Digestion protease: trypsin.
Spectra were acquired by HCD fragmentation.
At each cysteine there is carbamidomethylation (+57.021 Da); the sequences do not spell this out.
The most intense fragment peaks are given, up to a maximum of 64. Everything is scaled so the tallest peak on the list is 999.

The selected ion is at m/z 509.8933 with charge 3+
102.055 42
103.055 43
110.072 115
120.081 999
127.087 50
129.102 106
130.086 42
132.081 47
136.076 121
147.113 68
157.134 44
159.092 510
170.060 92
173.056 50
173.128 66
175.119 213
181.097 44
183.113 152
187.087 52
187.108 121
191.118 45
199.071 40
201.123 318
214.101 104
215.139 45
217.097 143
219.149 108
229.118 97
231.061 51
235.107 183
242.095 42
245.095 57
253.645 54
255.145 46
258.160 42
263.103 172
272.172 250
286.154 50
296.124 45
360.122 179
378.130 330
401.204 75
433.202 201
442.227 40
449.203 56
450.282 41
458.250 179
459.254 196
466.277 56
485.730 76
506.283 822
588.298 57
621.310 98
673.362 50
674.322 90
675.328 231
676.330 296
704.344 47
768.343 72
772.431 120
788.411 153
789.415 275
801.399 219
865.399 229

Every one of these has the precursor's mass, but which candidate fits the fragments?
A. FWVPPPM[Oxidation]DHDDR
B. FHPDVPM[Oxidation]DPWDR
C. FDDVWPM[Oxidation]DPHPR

Final answer: C, FDDVWPM[Oxidation]DPHPR. Matched b and y ions by option: 1 for A, 1 for B and 10 for C.

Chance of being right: 0.99
Labelled peaks: 110.072: H immonium | 120.081: F immonium | 159.092: W immonium | 175.119: y1 | 231.061: internal DD | 235.107: a2 | 245.095: b2-H2O | 253.645: y4^2+ | 255.145: y2-NH3 | 258.160: internal VW-CO | 263.103: b2 | 272.172: y2 | 286.154: internal VW | 360.122: b3-H2O | 378.130: b3 | 401.204: y7-CH4SO^2+ | 433.202: y7^2+ | 506.283: y4 | 621.310: y5 | 704.344: y6-CH4SO | 768.343: y6 | 801.399: y7-CH4SO | 865.399: y7